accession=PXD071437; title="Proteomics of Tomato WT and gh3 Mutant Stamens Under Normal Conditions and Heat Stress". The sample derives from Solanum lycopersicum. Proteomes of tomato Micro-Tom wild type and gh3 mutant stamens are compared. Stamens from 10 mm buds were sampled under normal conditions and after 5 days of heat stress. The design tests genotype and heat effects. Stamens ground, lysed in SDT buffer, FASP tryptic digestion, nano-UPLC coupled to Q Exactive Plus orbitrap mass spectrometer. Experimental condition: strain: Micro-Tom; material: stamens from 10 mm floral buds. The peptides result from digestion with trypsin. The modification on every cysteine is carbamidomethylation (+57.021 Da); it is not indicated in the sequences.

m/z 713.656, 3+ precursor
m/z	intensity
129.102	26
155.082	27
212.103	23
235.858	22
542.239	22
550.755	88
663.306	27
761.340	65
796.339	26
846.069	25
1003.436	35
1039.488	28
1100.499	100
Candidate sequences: {"QKDSPEEPGAPNQDEDNLR": "60%", "other": "40%"}
Matched peaks:
mz,ion
761.340,y6
1003.436,y8
1100.499,y9
550.755,y9^2+
663.306,y12^2+
1039.488,b10
542.239,y9-17^2+
796.339,b7-18
155.082,internal-PG
212.103,internal-PN